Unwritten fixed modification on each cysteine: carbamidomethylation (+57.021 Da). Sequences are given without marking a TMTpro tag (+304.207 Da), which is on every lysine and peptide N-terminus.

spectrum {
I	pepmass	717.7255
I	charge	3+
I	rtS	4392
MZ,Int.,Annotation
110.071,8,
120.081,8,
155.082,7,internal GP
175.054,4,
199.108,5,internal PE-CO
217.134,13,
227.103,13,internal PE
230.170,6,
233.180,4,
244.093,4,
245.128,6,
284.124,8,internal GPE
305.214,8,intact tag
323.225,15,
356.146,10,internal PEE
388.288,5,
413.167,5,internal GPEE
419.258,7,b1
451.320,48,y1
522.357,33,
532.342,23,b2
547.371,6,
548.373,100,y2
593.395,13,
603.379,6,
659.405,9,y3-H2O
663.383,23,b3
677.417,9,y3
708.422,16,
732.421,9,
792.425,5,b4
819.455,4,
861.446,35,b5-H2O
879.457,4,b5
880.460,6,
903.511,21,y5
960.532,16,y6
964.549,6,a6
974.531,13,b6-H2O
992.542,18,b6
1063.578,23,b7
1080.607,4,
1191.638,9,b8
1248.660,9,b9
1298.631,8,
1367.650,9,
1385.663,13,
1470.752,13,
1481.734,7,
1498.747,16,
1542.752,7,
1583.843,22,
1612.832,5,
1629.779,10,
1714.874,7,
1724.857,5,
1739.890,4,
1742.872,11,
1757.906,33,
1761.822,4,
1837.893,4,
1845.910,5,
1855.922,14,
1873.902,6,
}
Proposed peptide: NLMESLAQGPEEPK - confident, 99%
Formula: C81[13C]14H157N19[15N]4O30S
Calculated monoisotopic mass: 2150.1539 Da
Explained intensity: 54%
Bonds covered: 12 of 13
Order not fixed by the main ion series: P10-E11

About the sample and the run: Derived from Rattus norvegicus. Sample conditions: material: hippocampus; time: aged (70 weeks old at start); tmt mix: ethanol gavage and water gavage rats; fraction: 1. Digestion: trypsin. Data acquired on Q Exactive HF.